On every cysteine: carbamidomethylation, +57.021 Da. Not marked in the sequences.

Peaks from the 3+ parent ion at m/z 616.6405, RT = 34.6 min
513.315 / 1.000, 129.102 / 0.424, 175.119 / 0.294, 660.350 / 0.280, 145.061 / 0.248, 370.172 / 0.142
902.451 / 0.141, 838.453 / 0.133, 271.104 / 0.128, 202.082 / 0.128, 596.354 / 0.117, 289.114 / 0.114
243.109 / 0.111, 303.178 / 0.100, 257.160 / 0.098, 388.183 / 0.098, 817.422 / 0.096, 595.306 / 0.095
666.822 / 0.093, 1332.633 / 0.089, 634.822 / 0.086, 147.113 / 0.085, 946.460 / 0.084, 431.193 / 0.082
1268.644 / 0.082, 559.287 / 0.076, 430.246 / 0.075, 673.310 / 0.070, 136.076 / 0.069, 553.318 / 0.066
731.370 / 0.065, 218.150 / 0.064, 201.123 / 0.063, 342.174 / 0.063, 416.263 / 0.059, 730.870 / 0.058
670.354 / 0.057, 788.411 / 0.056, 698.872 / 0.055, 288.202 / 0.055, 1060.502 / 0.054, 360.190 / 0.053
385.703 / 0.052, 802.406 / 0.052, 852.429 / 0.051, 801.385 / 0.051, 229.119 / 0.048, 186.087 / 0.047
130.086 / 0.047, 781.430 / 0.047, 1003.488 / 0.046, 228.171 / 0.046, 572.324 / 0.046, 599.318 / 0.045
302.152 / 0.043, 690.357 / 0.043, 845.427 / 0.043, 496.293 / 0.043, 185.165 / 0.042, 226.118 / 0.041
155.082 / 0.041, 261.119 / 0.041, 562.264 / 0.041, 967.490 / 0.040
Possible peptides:
1) SGGSVKPGFEGGQM(ox)PLQR, secure
Elemental formula: C78H126N24O26S
Calculated mass: 1846.8996 Da
Explained intensity: 76%
Observed mass: 1846.900 Da
Residues the ladder does not order: S1-G2, P7-G8
Fragment matches: 145.06 = b2, 155.08 = internal PG, 175.12 = y1, 186.09 = internal GQ, 202.08 = b3, 228.17 = internal VK, 243.11 = internal GGQ, 257.16 = y4 2+, 261.12 = a4, 271.10 = b4-H2O, 289.11 = b4, 302.15 = internal PGF, 303.18 = y2, 360.19 = a5, 370.17 = b5-H2O, 388.18 = b5, 416.26 = y3, 430.25 = internal KPGF, 431.19 = internal PGFE, 496.29 = y4-NH3, 513.32 = y4, 595.31 = precursor-CH4SO 3+, 596.35 = y5-CH4SO, 634.82 = y12-CH4SO 2+, 660.35 = y5, 666.82 = y12 2+, 670.35 = b8, 698.87 = y13-CH4SO 2+, 730.87 = y13 2+, 731.37 = y13 2+ M+1, 781.43 = y7-CH4SO, 788.41 = y6, 817.42 = b9, 838.45 = y8-CH4SO, 845.43 = y7, 852.43 = y16 2+, 902.45 = y8, 946.46 = b10, 967.49 = y9-CH4SO, 1003.49 = b11, 1060.50 = b12, 1268.64 = y12-CH4SO, 1332.63 = y12

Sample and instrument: The proteins were cleaved with trypsin. Note that the data were acquired on Q Exactive HF-X with HCD fragmentation.